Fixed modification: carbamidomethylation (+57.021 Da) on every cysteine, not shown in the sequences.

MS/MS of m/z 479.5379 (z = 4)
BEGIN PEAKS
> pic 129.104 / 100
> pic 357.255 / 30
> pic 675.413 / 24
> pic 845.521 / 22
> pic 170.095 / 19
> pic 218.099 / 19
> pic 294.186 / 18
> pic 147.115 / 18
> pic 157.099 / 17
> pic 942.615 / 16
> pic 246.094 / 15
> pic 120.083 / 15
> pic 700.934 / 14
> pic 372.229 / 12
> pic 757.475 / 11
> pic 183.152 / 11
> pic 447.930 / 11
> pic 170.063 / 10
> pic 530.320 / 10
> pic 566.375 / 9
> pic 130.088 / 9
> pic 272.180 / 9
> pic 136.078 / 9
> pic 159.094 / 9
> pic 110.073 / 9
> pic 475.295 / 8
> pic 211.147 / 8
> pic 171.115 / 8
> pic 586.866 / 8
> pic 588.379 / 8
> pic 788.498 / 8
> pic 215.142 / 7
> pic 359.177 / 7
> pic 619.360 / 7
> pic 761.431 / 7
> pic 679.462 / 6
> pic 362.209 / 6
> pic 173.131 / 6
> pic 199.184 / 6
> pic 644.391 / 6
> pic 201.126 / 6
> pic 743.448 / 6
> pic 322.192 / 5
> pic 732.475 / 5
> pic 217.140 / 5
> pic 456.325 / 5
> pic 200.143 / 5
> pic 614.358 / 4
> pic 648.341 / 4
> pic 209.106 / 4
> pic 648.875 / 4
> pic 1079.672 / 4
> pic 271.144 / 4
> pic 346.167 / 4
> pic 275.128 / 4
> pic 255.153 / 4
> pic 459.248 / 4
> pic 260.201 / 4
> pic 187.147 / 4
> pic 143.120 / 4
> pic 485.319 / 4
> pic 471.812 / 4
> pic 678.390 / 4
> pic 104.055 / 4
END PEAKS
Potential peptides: {"GVNMIIAHHPLLYVPIK": "99%"}
Molecular formula: C91H147N23O20S
Theoretical neutral mass: 1914.0913 Da
Precursor error: +16.2 ppm
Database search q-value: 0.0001
Precursor neutral mass: 1914.122 Da
Order not fixed by the main ion series: G1-V2, A7-H8, P10-L11
What each peak is: immonium M (104.055), immonium H (110.073), a(2) (129.104), y(1)-NH3 (130.088), immonium Y (136.078), y(1) (147.115), b(2) (157.099), PL-CO internal (183.152), AH internal (209.106), PL internal (211.147), NM-CO internal (218.099), NM internal (246.094), y(2) (260.201), b(3) (271.144), HH internal (275.128), IAH internal (322.192), AHH internal (346.167), y(3) (357.255), NMI internal (359.177), y(4) (456.325), y(8)++ (471.812), y(11)++ (644.391), b(12)++ (648.875), y(12)++ (700.934), y(6) (732.475), y(13)++ (757.475), y(8) (942.615), y(9) (1079.672)
Probable co-eluting peptide: LGISLLGTGK/2 at m/z 479.81, with b(2) (171.115), y(4) (362.209), y(5) (475.295), y(6) (588.379), y(7) (675.413), y(8) (788.498), y(9) (845.521)

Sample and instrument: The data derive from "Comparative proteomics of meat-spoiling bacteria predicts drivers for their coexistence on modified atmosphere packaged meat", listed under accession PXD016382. Recorded for this sample: material: bacterial cells; medium: meat simulation medium; time: exponential growth phase. Proteins were cut into peptides with trypsin. The fragmentation method was HCD, and the measurements were made on Q Exactive HF-X.